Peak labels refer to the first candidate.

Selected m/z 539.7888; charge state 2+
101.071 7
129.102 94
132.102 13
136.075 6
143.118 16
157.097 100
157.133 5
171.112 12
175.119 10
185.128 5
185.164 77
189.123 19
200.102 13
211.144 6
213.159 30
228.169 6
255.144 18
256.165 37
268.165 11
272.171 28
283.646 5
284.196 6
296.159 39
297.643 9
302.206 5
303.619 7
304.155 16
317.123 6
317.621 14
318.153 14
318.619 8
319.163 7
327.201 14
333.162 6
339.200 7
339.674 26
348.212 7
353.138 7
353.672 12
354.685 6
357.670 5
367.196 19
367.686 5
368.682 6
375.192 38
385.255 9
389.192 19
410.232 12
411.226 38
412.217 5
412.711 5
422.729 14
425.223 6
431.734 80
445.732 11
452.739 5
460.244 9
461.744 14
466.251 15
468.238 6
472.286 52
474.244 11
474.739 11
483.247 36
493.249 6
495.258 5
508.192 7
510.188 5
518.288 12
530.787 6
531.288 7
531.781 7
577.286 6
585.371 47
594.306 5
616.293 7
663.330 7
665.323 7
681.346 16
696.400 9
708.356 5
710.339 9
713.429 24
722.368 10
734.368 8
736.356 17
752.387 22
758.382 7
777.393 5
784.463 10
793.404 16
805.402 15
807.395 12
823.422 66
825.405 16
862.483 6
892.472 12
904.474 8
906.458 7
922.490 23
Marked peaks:
| m/z | ion |
|---|---|
| 752.387 | y6 |
| 823.422 | y7 +A |
| 412.217 | y7 2+ |
| 922.490 | y8 +V |
| 461.744 | y8 2+ |
| 157.097 | b2 +VG |
| 256.165 | b3 +V |
| 327.201 | b4 +A |
| 474.244 | b5 +M(+15.99) |
| 777.393 | b7 +RF |
| 734.368 | y6-H2O |
| 367.686 | y6-H2O 2+ |
| 805.402 | y7-H2O |
| 904.474 | y8-H2O |
| 452.739 | y8-H2O 2+ |
| 129.102 | a2 |
| 228.169 | a3 |
| 530.787 | parent-H2O 2+ |
| 531.288 | parent-H2O 2+ iso1 |
Plausible peptides:
* VGVAM(+15.99)RFSPV, probability 45%

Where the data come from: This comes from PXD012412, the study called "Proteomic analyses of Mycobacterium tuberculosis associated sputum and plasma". Organisms in this study: Mycobacterium tuberculosis and Homo sapiens. The proteins underwent trypsin digestion. Fragment spectra were generated by HCD and measured on Q Exactive.